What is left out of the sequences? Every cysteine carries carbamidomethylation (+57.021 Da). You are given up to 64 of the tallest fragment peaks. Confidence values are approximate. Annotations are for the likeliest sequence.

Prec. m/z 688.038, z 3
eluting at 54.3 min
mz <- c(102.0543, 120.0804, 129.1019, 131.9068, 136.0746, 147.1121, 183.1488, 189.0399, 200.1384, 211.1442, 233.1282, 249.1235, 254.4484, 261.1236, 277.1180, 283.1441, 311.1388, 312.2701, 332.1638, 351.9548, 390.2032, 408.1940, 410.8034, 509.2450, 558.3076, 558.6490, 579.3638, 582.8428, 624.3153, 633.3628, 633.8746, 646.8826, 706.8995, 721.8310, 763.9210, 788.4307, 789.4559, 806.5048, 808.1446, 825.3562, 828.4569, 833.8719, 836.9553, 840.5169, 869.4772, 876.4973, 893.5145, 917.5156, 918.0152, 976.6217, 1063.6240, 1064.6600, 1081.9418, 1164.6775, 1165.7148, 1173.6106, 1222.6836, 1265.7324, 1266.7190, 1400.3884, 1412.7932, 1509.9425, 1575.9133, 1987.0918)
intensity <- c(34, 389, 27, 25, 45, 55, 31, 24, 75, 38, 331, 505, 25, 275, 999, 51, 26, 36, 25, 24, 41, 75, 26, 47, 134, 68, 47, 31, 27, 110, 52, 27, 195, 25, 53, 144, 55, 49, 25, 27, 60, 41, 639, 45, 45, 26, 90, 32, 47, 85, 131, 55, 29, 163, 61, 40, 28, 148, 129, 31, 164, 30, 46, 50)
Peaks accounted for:
* 147.1121 = y1
* 579.3638 = y4
* 1063.6240 = y9
* 1164.6775 = y10
* 582.8428 = y10^2
* 1265.7324 = y11
* 633.3628 = y11^2
* 1412.7932 = y12
* 706.8995 = y12^2
* 788.4307 = y13^2
* 836.9553 = y14^2
* 558.3076 = y14^3
* 893.5145 = y15^2
* 277.1180 = b2
* 390.2032 = b3
* 129.1019 = y1-H2O
* 789.4559 = y6-NH3
* 828.4569 = y14-NH3^2
* 249.1235 = a2
* 183.1488 = int(IP-CO)
* 211.1442 = int(IP)
* 233.1282 = int(PY-CO)
* 261.1236 = int(PY)
* 283.1441 = int(YF-CO)
* 311.1388 = int(YF)
* 408.1940 = int(PYF)
* 102.0543 = E immonium
* 120.0804 = F immonium
* 136.0746 = Y immonium
Sequence: FEIPYFTTSGIQVRYLK
Confidence: very high, 99%
Also possible: none
Elemental formula: C99H148N22O26
Share of listed intensity explained: 77%
Backbone bonds with an ion: 9 of 16
Protein match: AP-1 complex subunit mu-1 (AP1M1, Q9BXS5)
Residues: 380-396
Organism: Homo sapiens

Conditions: The biological source of the sample is Homo sapiens. Protease: trypsin. The method of fragmentation was HCD.